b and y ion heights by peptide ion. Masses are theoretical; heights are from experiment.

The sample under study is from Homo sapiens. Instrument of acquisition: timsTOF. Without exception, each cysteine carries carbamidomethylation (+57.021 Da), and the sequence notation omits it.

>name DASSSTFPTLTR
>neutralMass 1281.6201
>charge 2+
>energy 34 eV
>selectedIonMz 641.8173
m/z (Th)  Abund     Annotation
361.135   710       b4+
448.167   414       b5+
587.351   814       y5+
734.420   451       y6+
835.467   999       y7+
922.499   681       y8+
1009.531  178       y9+
1096.563  281       y10+

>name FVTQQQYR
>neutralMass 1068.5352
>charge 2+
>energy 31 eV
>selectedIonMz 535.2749
m/z (Th)  Abund     Annotation
466.241   143       y3+
594.299   530       y4+
722.358   380       y5+
823.406   999       y6+
895.431   380       b7+
922.474   367       y7+

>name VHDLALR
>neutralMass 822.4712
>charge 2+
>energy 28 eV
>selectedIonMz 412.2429
m/z (Th)  Abund     Annotation
237.135   60        b2+
288.203   59        y2+
352.162   76        b3+
359.240   117       y3+
465.246   26        b4+
472.324   345       y4+
536.283   26        b5+
587.351   999       y5+
649.367   44        b6+
724.410   143       y6+

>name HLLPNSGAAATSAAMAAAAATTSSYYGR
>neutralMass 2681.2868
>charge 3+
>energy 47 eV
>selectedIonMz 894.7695
m/z (Th)  Abund     Annotation
395.714   518       b8++
431.233   511       b9++
503.235   466       y9++
517.275   555       b11++
558.267   444       y4+
631.828   696       b14++
645.299   437       y5+
645.310   363       y13++
697.348   474       b15++
732.331   318       y6+
732.867   644       b16++
746.348   370       y15++
790.421   178       b8+
833.379   451       y7+
861.458   244       b9+
874.941   999       b20++
925.465   229       b21++
932.495   792       b10+
934.427   392       y8+
1005.464  496       y9+
1033.542  89        b11+
1076.501  466       y10+
1218.575  407       y12+
1289.612  163       y13+

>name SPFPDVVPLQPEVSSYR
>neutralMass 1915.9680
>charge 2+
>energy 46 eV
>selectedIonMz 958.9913
m/z (Th)  Abund     Annotation
332.160   827       b3+
425.214   834       y3+
512.246   448       y4+
544.240   427       b5+
611.315   344       y5+
643.309   723       b6+
742.377   489       b7+
837.410   413       y7+
839.430   365       b8+
965.469   158       y8+
1080.572  138       b10+
1175.605  999       y10+
1177.625  723       b11+
1274.674  351       y11+

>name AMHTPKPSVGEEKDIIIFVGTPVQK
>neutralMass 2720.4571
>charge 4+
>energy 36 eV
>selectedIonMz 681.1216
m/z (Th)  Abund     Annotation
275.171   579       y2+
340.144   368       b3+
438.253   691       y8++
441.191   969       b4+
471.293   759       y4+
538.244   691       b5+
572.340   270       y5+
629.362   894       y6+
666.339   451       b6+
696.851   556       b13++
728.430   631       y7+
729.440   353       y13++
754.364   398       b14++
810.906   639       b15++
858.483   330       y15++
867.448   654       b16++
875.499   413       y8+
988.583   503       y9+
997.524   999       b18++
1101.667  150       y10+